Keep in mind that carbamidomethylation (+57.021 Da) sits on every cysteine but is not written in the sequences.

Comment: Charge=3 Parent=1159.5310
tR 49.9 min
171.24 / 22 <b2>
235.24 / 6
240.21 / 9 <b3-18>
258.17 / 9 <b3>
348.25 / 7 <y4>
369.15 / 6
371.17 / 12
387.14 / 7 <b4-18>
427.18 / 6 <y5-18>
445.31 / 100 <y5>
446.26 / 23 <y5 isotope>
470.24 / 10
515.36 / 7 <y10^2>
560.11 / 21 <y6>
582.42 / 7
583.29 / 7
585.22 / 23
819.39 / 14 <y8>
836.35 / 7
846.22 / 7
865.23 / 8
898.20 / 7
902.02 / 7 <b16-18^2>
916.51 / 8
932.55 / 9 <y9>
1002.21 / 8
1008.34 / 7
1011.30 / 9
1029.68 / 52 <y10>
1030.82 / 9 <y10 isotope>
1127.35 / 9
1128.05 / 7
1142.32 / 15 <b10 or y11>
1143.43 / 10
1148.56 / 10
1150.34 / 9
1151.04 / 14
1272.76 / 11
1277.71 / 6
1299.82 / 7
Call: VASFCTLTDM(ox)QHGQDLEGAQELPLCVDPGSGK (90%)
Chemical formula: C145H230N40O53S3; Theoretical neutral mass: 3475.5694 Da; Precursor mass error: +0.5 ppm; Backbone bonds with an ion: 8 of 31; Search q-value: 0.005; Organism: Homo sapiens; Neutral mass: 3475.571 Da

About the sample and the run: Species in the dataset: Homo sapiens and Human coronavirus OC43. Conditions of this sample: strain: HEK293; material: cells. Proteolysis was carried out with trypsin. Mass spectrometer Orbitrap Fusion Lumos, fragmentation HCD. Expect fragment mass errors of up to 0.5 m/z.